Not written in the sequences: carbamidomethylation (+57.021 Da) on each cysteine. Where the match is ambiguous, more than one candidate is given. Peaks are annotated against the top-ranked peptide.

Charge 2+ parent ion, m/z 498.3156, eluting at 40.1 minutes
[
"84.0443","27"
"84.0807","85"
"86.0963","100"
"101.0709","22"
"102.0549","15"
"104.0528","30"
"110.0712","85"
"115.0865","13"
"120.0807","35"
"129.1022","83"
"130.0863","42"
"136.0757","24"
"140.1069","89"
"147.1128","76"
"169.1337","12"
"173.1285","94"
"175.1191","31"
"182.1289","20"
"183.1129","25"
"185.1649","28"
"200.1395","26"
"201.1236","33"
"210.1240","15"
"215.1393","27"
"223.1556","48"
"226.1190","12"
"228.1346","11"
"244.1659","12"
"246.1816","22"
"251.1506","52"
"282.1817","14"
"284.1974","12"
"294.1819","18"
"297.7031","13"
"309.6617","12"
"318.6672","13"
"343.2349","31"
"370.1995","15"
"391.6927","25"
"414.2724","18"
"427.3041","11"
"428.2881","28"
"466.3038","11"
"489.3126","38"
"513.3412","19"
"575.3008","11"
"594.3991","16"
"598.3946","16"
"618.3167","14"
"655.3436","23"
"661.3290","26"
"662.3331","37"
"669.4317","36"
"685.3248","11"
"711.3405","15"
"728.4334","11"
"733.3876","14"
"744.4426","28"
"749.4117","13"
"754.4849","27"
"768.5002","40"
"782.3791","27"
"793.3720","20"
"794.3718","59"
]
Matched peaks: y1 +K 147.1128; y2 +V 246.1816; y3 +P 343.2349; y4 +A 414.2724; y5 +K[Propionyl] 598.3946; y6 +A 669.4317; y7 +V 768.5002; b2 +QV 228.1346; y1-H2O 129.1022; y1-NH3 130.0863; b2-H2O 210.1240; a1 101.0709; a2 200.1395; prec-H2O++ 489.3126; immonium Q-NH3 84.0443; immonium K-NH3 84.0807
Match: QVVAK[Propionyl]APVK [90%]
Calculated mass: 994.6175 Da
Mass error: -0.9 ppm
Matched intensity: 31%
Organism: Homo sapiens

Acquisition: Organisms in this study: Escherichia coli and Homo sapiens. The sample: strain: A549; material: cells; treatment: 4% formaldehyde fixation; dose: 1 mM labeling reagent; time: 30 min labeling; medium: Ham's F-12K with 10% FBS. The digestion used trypsin. Acquired on Orbitrap Eclipse with HCD.